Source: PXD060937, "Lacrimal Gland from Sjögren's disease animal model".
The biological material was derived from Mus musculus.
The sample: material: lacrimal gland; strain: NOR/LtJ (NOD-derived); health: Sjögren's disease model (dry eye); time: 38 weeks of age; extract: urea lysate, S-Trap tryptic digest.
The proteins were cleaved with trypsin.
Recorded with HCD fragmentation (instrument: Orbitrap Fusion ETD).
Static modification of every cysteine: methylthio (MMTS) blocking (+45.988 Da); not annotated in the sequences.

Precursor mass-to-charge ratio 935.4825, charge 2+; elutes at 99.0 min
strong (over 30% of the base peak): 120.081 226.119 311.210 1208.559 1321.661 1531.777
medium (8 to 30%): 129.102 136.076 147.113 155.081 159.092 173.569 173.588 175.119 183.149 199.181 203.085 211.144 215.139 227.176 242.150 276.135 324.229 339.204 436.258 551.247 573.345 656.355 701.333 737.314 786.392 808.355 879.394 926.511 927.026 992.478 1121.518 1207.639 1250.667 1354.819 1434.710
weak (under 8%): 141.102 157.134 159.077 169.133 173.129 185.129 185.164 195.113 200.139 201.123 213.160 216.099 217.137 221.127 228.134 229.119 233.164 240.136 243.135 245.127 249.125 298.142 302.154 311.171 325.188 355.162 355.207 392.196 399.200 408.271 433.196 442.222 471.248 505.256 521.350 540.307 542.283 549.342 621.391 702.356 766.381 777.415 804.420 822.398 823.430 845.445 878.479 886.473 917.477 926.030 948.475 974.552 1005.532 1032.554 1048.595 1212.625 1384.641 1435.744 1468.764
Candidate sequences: {"PGALPLLSELAAADNCLR": "firm"}
Modified residues: only the fixed ones
Theoretical neutral mass: 1868.9488 Da
Error: +0.9 ppm
Organism: Mus musculus
Measured neutral mass: 1868.950 Da
Identified fragments: 1531.777 is y14+, 226.119 is b3+, 1208.559 is y11+, 311.210 is a4+, 175.119 is y1+, 879.394 is y8+, 551.247 is y4+, 339.204 is b4+, 155.081 is b2+, 992.478 is y9+, 808.355 is y7+, 1121.518 is y10+, 1434.710 is y13+, 737.314 is y6+, 242.150 is internal GAL, 436.258 is b5+, 324.229 is internal LPL, 549.342 is b6+, 766.381 is y14++, 540.307 is internal PLLSE, 521.350 is a6+